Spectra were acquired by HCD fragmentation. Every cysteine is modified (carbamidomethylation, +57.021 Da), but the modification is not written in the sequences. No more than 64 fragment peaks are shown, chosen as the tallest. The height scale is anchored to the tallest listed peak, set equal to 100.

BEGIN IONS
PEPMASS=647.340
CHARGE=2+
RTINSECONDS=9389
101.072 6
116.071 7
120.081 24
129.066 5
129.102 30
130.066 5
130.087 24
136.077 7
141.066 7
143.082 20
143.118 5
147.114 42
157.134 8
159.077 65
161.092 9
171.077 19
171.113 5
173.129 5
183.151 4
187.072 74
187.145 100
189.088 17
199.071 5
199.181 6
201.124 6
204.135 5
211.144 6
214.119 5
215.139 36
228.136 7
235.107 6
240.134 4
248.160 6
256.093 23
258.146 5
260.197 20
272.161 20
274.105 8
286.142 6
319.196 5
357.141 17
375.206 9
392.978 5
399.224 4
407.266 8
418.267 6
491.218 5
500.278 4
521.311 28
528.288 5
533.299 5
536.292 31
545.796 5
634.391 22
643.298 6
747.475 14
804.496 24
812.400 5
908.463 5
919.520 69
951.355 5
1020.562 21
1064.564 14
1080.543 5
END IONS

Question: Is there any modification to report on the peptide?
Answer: Yes (deamidation on N5).

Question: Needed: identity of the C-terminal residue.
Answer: K = lysine.

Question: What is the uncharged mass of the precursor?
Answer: Subtract 1.00728 from the m/z and multiply the result by 2: 1292.665 Da.

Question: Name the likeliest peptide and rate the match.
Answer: DASTN(+0.98)GLINFIK
Estimated confidence: 0.99

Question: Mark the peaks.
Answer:
187.072	b2
919.520	y8
159.077	a2
147.114	y1
129.102	y1-H2O
521.311	y4
130.087	y1-NH3
120.081	F immonium
804.496	y7
256.093	b3-H2O
634.391	y5
1020.562	y9
260.197	y2
171.077	int ST-H2O
189.088	int ST
357.141	b4-H2O
747.475	y6
161.092	int ST-CO
407.266	y3
274.105	b3
228.136	int IN
286.142	int N(+0.98)GL
143.118	int GL-CO
545.796	y10-NH3^2
171.113	int GL
399.224	int N(+0.98)GLI

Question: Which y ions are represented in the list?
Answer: y1, y2, y3, y4, y5, y6, y7, y8 and y9.

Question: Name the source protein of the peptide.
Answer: Glucose-6-phosphate isomerase (GPI, P06744), residues 539 to 550.

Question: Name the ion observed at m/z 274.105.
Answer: The annotation at m/z 274.105 is b3, which stands for the first 3 residues (DAS), charge 1+.

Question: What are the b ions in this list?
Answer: b2 and b3.